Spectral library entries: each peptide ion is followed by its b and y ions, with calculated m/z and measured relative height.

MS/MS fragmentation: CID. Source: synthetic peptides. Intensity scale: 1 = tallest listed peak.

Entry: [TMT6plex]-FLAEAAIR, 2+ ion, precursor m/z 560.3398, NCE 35
175.119,0.17 y1;
288.203,0.02 y2;
359.240,0.03 y3;
377.239,0.30 b1;
430.277,1.00 y4;
490.323,0.30 b2;
630.357,0.21 y6;
690.402,0.93 b4;
743.441,0.40 y7;
761.440,0.32 b5;
832.477,0.72 b6;
945.561,0.30 b7

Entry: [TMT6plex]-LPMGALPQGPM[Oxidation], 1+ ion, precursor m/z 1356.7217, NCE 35
545.239,0.17 y5;
571.348,0.04 b3;
628.369,0.08 b4;
658.323,0.03 y6;
699.406,0.32 b5;
786.381,0.01 y8;
812.490,1.00 b6;
909.543,0.02 b7;
1014.475,0.40 y10;
1037.602,0.22 b8;
1094.623,0.21 b9;
1191.676,0.04 b10

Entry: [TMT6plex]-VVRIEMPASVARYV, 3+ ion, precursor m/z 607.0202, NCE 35
281.150,0.05 y2;
292.708,0.18 b3++;
329.239,0.05 b1;
349.250,0.05 b4++;
413.771,1.00 b5++;
428.307,0.09 b2;
431.743,0.09 y8++;
479.291,0.36 b6++;
497.263,0.05 y9++;
508.288,0.23 y4;
527.818,0.18 b7++;
561.784,0.23 y10++;
563.336,0.45 b8++;
584.408,0.50 b3;
656.386,0.50 b10++;
691.905,0.41 b11++;
694.388,0.27 y6;
696.377,0.05 y12++;
745.911,0.18 y13++;
765.425,0.18 y7;
826.535,0.09 b5;
851.487,0.05 b13++;
862.478,0.77 y8;
957.575,0.09 b6;
993.519,0.27 y9;
1054.628,0.05 b7

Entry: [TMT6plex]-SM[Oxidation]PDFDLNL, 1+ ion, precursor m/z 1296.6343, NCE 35
464.238,0.13 b2;
676.317,0.33 b4;
823.386,0.11 b5;
833.404,0.19 y7;
938.413,1.00 b6;
980.439,0.05 y8;
1051.497,0.39 b7;
1165.540,0.51 b8

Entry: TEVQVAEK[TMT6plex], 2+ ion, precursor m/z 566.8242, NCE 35
231.098,0.13 b2;
330.166,0.11 b3;
376.276,0.39 y1;
402.245,0.10 y5++;
451.779,0.37 y6++;
458.225,0.18 b4;
505.318,0.49 y2;
557.293,0.53 b5;
576.355,1.00 y3;
628.330,0.25 b6;
675.424,0.37 y4;
757.373,0.20 b7;
803.482,0.18 y5;
902.551,0.06 y6